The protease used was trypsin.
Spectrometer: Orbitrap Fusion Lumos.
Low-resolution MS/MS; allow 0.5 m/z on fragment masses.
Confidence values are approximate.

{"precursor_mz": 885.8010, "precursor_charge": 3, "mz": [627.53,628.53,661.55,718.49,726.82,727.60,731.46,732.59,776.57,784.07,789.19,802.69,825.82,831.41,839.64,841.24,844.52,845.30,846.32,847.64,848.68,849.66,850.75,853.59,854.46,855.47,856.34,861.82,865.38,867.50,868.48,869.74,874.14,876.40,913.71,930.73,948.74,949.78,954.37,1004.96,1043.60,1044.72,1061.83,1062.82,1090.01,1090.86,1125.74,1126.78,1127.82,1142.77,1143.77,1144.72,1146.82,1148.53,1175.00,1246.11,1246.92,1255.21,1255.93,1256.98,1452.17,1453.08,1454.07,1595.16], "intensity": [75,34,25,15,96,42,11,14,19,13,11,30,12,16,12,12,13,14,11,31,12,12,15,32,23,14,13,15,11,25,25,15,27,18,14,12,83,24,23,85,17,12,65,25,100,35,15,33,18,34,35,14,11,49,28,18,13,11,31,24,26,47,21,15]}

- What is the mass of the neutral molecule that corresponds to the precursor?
  Neutral mass = 3 × (m/z − 1.00728) = 2654.381 Da.

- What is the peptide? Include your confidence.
    YSGGIGLTKPDYSAALITADKGDTLK (near certain, 99%)

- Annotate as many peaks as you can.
  1090.01: y21²⁺, 1004.96: y19²⁺, 948.74: y9, 1061.83: y10, 1148.53: b23²⁺, 847.64: y8, 802.69: y24³⁺, 1175.00: y23²⁺ or y11, 1062.82: y10 iso1, 661.55: y6, 949.78: y9 iso1, 954.37: y18²⁺, 776.57: y7, 1595.16: b16, 732.59: b15-H2O²⁺ or b8-NH3, 848.68: y8 iso1, 930.73: y9-H2O, 1255.21: b25²⁺, 789.19: b16-H2O²⁺

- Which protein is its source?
  Uncharacterized protein (SELMODRAFT_143103, D8R0W2), residues 158 to 183.

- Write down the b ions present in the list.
  b16, b23 and b25.

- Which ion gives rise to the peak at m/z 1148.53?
  That peak, m/z 1148.53, is b23²⁺: the first 23 residues (YSGGIGLTKPDYSAALITADKGD), charge 2+.